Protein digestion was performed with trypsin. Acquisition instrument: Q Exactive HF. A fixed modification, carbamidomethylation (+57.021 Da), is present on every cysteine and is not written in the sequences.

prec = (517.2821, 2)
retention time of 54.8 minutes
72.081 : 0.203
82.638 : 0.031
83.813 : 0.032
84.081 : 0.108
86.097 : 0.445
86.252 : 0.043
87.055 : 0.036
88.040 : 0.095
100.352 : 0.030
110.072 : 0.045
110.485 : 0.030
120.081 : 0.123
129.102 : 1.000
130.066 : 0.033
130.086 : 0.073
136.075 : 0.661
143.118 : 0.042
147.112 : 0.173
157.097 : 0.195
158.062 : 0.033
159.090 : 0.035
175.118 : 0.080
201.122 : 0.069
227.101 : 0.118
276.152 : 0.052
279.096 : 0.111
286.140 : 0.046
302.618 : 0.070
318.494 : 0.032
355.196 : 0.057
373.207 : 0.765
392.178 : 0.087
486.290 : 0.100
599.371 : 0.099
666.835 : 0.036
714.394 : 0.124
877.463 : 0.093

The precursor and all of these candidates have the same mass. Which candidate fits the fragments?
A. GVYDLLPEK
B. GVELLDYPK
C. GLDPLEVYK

A fits best. How many b and y ions does each candidate match? 8 for A, 4 for B and 2 for C.

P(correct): 0.99
Fragment assignments:
72.081 → Imm-V
84.081 → Imm-K-NH3
86.097 → Imm-L/I
88.040 → Imm-D
129.102 → a2
130.086 → y1-NH3
136.075 → Imm-Y
147.112 → y1
157.097 → b2
227.101 → int PE
276.152 → y2
279.096 → int YD
355.196 → y3-H2O
373.207 → y3
392.178 → int YDL
486.290 → y4
599.371 → y5
714.394 → y6
877.463 → y7